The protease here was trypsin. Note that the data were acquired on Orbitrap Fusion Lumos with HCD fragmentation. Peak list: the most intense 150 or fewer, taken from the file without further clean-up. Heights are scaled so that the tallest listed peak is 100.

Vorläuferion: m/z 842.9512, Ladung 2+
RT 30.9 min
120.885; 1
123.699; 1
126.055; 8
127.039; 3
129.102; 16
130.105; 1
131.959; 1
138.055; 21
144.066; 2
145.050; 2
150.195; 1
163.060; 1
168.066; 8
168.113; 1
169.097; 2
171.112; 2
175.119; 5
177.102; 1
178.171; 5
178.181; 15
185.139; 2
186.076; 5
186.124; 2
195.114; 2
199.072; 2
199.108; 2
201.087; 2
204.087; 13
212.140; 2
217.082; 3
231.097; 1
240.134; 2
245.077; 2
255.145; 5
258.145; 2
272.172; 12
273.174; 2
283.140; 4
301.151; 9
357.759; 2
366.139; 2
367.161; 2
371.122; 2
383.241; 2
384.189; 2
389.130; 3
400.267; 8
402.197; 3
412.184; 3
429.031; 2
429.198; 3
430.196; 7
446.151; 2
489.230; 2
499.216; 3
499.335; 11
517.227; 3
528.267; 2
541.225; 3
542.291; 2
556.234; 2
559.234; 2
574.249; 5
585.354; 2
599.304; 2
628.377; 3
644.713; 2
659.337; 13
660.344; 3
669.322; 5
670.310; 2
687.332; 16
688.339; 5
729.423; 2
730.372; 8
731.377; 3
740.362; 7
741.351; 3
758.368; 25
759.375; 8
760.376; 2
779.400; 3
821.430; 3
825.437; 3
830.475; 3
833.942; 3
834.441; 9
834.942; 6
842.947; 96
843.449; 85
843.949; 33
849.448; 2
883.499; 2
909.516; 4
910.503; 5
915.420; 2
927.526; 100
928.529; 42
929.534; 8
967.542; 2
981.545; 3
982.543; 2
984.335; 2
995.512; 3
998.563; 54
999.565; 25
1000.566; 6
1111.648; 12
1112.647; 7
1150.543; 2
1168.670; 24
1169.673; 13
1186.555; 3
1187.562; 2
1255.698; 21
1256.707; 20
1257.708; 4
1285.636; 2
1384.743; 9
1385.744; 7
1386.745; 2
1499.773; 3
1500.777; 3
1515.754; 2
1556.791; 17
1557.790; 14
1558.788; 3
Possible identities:
1. KGDESGLAPTTEVKPR - 0.99
PTMs: none
Chemical formula: C71H121N21O26
Precursor error: +5.2 ppm
Explained intensity: 84%
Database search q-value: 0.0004
Neutral mass: 1683.888 Da
Termini: one end was not made by the enzyme
Annotated peaks:
168.113,b2-18
169.097,b2-17
171.112,GL internal
175.119,y1
186.124,b2
199.072,ES-18 internal
199.108,PT internal
217.082,ES internal
231.097,TE internal
240.134,SGL-18 internal
245.077,DE internal
255.145,y2-17
258.145,SGL internal
272.172,y2
273.174,y2 M+1
283.140,b3-18
301.151,b3
383.241,y3-17
389.130,GDES internal
400.267,y3
402.197,a4
412.184,b4-18
429.198,PTTE internal
430.196,b4
489.230,a5
499.216,b5-18
499.335,y4
517.227,b5
528.267,PTTEV internal
556.234,b6-18
574.249,b6
628.377,y5
659.337,a7
660.344,a7 M+1
669.322,b7-18
670.310,b7-17
687.332,b7
688.339,b7 M+1
729.423,y6
730.372,a8
731.377,a8 M+1
740.362,b8-18
758.368,b8
759.375,b8 M+1
760.376,b8 M+2
830.475,y7
833.942,parent-18^2
834.441,parent-17^2
834.942,parent-17^2 M+1
842.947,parent^2
843.449,parent^2 M+1
843.949,parent^2 M+2
909.516,y8-18
910.503,y8-17
927.526,y8
928.529,y8 M+1
929.534,y8 M+2
981.545,y9-17
982.543,y9-17 M+1
998.563,y9
999.565,y9 M+1
1000.566,y9 M+2
1111.648,y10
1112.647,y10 M+1
1168.670,y11
1169.673,y11 M+1
1186.555,b12
1187.562,b12 M+1
1255.698,y12
1256.707,y12 M+1
1257.708,y12 M+2
1285.636,b13
1384.743,y13
1385.744,y13 M+1
1386.745,y13 M+2
1499.773,y14
1500.777,y14 M+1
1556.791,y15
1557.790,y15 M+1
1558.788,y15 M+2